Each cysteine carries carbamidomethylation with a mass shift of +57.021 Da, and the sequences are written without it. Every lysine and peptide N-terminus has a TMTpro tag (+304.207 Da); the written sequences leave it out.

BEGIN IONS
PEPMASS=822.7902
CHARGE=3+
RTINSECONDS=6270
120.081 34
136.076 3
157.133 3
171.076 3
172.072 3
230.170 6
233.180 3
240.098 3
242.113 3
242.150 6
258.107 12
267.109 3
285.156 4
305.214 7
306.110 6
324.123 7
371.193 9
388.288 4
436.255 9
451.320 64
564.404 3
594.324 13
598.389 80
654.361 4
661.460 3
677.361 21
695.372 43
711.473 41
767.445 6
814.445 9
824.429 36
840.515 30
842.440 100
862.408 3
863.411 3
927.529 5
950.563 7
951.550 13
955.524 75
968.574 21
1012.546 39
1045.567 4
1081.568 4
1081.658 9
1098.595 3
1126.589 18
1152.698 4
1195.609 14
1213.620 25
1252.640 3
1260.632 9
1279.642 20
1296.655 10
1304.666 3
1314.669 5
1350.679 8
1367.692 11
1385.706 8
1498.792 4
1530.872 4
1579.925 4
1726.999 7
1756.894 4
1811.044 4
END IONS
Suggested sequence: MASTFIGNSTAIQELFK
Estimated confidence: probable
Mods: only the fixed ones
Elemental formula: C99[13C]14H182N22[15N]4O32S
Calculated mass: 2465.3485 Da
Bond coverage: 15 of 16
Measured neutral mass: 2465.349 Da
Order not shown by the fragments: A2-S3
Peak annotations: 451.320: y1+, 598.389: y2+, 711.473: y3+, 840.515: y4+, 968.574: y5+, 1081.658: y6+, 1152.698: y7+, 436.255: b1+, 594.324: b3+, 695.372: b4+, 842.440: b5+, 955.524: b6+, 1012.546: b7+, 1126.589: b8+, 1213.620: b9+, 1314.669: b10+, 1385.706: b11+, 1498.792: b12+, 950.563: y5-H2O+, 951.550: y5-NH3+, 677.361: b4-H2O+, 824.429: b5-H2O+, 1195.609: b9-H2O+, 1296.655: b10-H2O+, 1367.692: b11-H2O+, 814.445: a5+, 927.529: a6+, 1098.595: a8+, 172.072: internal GN, 240.098: internal QE-H2O, 242.150: internal IQ, 258.107: internal QE, 285.156: internal IGN, 371.193: internal IQE, 120.081: immonium F, 305.214: whole tag

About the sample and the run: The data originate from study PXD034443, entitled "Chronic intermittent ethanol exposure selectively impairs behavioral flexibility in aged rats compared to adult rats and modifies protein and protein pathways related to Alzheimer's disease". This one is from Rattus norvegicus. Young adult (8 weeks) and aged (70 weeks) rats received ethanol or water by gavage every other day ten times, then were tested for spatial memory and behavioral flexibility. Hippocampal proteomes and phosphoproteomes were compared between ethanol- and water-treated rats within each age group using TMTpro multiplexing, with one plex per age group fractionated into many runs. Conditions of this sample: material: hippocampus; time: young adult (8 weeks old at start); tmt mix: ethanol gavage and water gavage rats; fraction: 9. Peptides were generated by digestion with trypsin. Tandem mass spectra were obtained on Q Exactive HF.